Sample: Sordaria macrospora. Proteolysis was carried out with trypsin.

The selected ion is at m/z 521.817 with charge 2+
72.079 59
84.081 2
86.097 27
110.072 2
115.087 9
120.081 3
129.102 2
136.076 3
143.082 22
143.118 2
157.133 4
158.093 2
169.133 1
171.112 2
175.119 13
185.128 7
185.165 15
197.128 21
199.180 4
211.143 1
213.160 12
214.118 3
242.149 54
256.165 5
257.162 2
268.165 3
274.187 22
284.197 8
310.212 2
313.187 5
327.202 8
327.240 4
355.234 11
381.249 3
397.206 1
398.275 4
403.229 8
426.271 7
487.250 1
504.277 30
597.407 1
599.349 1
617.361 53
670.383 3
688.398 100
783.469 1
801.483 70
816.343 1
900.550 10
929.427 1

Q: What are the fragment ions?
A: 175.119 y1 +R; 274.187 y2 +V; 403.229 y3 +E; 504.277 y4 +T; 617.361 y5 +L; 688.398 y6 +A; 801.483 y7 +L; 900.550 y8 +V; 143.082 b2 +AA; 242.149 b3 +V; 355.234 b4 +L; 426.271 b5 +A; 158.093 y1-NH3; 257.162 y2-NH3; 487.250 y4-NH3; 599.349 y5-H2O; 670.383 y6-H2O; 783.469 y7-H2O; 115.087 a2; 327.240 a4; 398.275 a5; 143.118 internal-AV-CO; 157.133 internal-LA-CO; 171.112 internal-AV; 185.128 internal-LA; 185.165 internal-VL-CO; 213.160 internal-VL; 284.197 internal-AVL; 72.079 Imm-V; 86.097 Imm-L/I

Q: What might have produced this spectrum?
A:
#1 AAVLALTEVR - 0.99

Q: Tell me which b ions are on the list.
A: b2, b3, b4 and b5.

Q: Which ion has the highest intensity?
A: m/z: 688.398 | Ion: y6 | Description: the last 6 residues (ALTEVR), charge 1+